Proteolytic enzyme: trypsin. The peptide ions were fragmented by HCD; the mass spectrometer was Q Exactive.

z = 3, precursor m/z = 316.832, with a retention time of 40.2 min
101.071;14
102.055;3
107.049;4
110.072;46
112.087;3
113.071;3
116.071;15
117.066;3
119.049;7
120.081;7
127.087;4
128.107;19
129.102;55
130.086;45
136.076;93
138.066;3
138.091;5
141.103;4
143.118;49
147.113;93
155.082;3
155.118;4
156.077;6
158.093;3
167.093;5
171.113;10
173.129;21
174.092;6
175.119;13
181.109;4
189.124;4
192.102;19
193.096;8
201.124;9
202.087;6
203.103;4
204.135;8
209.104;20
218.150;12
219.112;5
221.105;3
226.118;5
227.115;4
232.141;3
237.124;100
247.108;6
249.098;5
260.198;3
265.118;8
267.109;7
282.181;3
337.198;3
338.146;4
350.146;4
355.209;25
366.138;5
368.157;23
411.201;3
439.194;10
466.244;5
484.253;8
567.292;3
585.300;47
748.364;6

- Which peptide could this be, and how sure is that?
  VTYTEHAK
Reliability: 99%
Close rivals: none close

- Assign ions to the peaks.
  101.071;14 n/a
102.055;3 immonium E
107.049;4 n/a
110.072;46 immonium H
112.087;3 n/a
113.071;3 n/a
116.071;15 n/a
117.066;3 n/a
119.049;7 n/a
120.081;7 n/a
127.087;4 n/a
128.107;19 n/a
129.102;55 y1-H2O
130.086;45 y1-NH3
136.076;93 immonium Y
138.066;3 n/a
138.091;5 n/a
141.103;4 n/a
143.118;49 n/a
147.113;93 y1
155.082;3 n/a
155.118;4 n/a
156.077;6 n/a
158.093;3 n/a
167.093;5 n/a
171.113;10 n/a
173.129;21 a2
174.092;6 n/a
175.119;13 n/a
181.109;4 int. HA-CO
189.124;4 n/a
192.102;19 n/a
193.096;8 n/a
201.124;9 b2
202.087;6 n/a
203.103;4 n/a
204.135;8 n/a
209.104;20 int. HA
218.150;12 y2
219.112;5 n/a
221.105;3 n/a
226.118;5 n/a
227.115;4 n/a
232.141;3 n/a
237.124;100 int. TY-CO
247.108;6 int. TY-H2O
249.098;5 int. EH-H2O
260.198;3 n/a
265.118;8 int. TY
267.109;7 int. EH
282.181;3 n/a
337.198;3 y3-H2O
338.146;4 int. EHA
350.146;4 int. TEH-H2O
355.209;25 y3
366.138;5 n/a
368.157;23 int. TEH
411.201;3 n/a
439.194;10 int. TEHA
466.244;5 y4-H2O
484.253;8 y4
567.292;3 y5-H2O
585.300;47 y5
748.364;6 y6

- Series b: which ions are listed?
  b2.

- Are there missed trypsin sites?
  None were missed.

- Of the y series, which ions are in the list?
  y1, y2, y3, y4, y5 and y6.

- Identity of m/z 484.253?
  The signal at m/z 484.253 is annotated y4: the last 4 residues (EHAK), charge 1+.